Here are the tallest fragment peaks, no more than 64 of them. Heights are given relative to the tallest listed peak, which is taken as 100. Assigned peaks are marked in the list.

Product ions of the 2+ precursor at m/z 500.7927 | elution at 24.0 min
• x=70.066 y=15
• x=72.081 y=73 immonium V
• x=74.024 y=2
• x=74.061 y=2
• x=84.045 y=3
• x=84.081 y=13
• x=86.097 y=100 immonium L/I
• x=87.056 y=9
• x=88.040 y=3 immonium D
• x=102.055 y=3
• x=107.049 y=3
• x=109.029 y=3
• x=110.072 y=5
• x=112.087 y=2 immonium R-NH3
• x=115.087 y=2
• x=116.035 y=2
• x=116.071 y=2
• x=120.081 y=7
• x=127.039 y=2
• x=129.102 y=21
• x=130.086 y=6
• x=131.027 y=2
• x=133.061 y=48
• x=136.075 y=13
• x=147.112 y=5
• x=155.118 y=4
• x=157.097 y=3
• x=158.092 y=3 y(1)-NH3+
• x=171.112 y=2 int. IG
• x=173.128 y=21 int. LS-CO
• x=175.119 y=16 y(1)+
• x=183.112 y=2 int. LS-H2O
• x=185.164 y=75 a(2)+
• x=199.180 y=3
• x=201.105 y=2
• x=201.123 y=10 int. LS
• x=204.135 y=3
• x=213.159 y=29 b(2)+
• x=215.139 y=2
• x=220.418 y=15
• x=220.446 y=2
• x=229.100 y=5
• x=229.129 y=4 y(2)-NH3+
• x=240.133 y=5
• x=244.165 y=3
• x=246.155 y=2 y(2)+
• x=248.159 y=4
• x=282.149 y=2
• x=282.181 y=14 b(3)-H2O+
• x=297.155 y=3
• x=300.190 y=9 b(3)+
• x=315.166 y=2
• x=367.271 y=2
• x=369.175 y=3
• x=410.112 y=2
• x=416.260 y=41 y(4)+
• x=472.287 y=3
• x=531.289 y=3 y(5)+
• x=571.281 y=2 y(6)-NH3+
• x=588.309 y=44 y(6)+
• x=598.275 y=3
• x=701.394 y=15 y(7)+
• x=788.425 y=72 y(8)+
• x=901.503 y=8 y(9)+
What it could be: {"VLSIGDGIAR": "confident"}
Mods: none; Monoisotopic mass: 999.5713 Da; Explained intensity: 70%; Cleavages seen: 8 of 9; Observed mass: 999.571 Da

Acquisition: Protease: trypsin. Instrument = Q Exactive HF; fragmentation = HCD.